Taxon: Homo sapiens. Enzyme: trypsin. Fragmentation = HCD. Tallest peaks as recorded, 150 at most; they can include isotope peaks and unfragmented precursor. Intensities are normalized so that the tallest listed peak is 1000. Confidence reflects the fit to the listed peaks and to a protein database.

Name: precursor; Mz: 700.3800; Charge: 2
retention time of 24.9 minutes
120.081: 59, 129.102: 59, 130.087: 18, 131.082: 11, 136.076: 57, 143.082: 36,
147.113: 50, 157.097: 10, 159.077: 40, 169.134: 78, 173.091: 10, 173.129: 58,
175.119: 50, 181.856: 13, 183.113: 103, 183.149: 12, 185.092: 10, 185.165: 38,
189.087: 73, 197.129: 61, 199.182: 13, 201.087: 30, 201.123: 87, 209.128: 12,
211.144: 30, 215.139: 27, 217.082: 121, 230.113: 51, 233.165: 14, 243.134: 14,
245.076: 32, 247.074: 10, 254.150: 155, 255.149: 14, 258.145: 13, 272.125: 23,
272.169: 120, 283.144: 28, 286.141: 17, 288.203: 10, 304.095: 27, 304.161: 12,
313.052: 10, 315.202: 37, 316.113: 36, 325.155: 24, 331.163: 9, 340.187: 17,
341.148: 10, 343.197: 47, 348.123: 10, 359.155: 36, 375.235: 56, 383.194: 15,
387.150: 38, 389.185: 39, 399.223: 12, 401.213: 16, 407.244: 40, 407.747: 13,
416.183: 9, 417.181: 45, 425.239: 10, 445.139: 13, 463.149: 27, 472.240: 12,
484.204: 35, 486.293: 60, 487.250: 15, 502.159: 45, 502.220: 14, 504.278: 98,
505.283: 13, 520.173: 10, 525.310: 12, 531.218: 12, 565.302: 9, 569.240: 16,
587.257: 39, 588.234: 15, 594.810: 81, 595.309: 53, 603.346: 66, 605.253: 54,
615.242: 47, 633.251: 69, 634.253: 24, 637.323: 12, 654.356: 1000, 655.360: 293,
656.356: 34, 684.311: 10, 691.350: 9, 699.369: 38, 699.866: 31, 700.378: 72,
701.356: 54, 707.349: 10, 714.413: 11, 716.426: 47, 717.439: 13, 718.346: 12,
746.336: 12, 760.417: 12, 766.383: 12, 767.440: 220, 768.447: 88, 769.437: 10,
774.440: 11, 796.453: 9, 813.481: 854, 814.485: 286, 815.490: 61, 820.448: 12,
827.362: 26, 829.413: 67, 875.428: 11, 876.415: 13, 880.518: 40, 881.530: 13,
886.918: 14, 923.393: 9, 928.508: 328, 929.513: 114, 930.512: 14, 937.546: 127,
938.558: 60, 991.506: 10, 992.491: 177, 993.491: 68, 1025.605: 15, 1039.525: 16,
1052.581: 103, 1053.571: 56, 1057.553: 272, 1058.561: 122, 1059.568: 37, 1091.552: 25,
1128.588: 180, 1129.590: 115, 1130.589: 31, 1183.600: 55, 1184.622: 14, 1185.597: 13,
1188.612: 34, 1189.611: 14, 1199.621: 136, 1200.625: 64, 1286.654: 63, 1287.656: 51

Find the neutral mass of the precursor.
That works out to 1398.745 Da: (m/z − 1.00728) × 2.

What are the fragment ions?
* 175.12 = y1 +R
* 288.20 = y2 +L
* 375.24 = y3 +S
* 504.28 = y4 +Q(deam)
* 603.35 = y5 +V
* 716.43 = y6 +L
* 813.48 = y7 +P
* 407.24 = y7 2+
* 928.51 = y8 +D
* 1057.55 = y9 +E
* 1128.59 = y10 +A
* 1199.62 = y11 +A
* 1286.65 = y12 +S
* 201.12 = b2 +LS
* 343.20 = b4 +AA
* 472.24 = b5 +E
* 684.31 = b7 +DP
* 487.25 = y4-NH3
* 796.45 = y7-NH3
* 183.11 = b2-H2O
* 254.15 = b3-H2O
* 173.13 = a2
* 315.20 = a4
* 700.38 = p 2+
* 131.08 = internal-SA-CO
* 143.08 = internal-AA
* 159.08 = internal-SA
* 173.09 = internal-AE-CO
* 183.15 = internal-PL-CO
* 189.09 = internal-Q(deam)S-CO
* 201.09 = internal-AE
* 211.14 = internal-PL
* 217.08 = internal-Q(deam)S
* 230.11 = internal-SAA
* 245.08 = internal-ED
* 272.13 = internal-AAE
* 316.11 = internal-AED
* 359.16 = internal-SAAE
* 387.15 = internal-AAED
* 425.24 = internal-DPLV
* 407.75 = y7 2+ isotope
* 505.28 = y4 isotope
* 814.49 = y7 isotope
* 815.49 = y7 2nd isotope
* 929.51 = y8 isotope
* 930.51 = y8 2nd isotope
* 1058.56 = y9 isotope
* 1059.57 = y9 2nd isotope
* 1129.59 = y10 isotope
* 1130.59 = y10 2nd isotope
* 1200.63 = y11 isotope
* 1287.66 = y12 isotope

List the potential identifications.
LSAAEDPLVQ(deam)SLR [90%]

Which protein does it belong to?
Lanosterol synthase (LSS, P48449), residues 248 to 260.

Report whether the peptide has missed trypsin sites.
Zero.

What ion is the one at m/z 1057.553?
It is y9 at m/z 1057.553: the last 9 residues (EDPLVQSLR), charge 1+.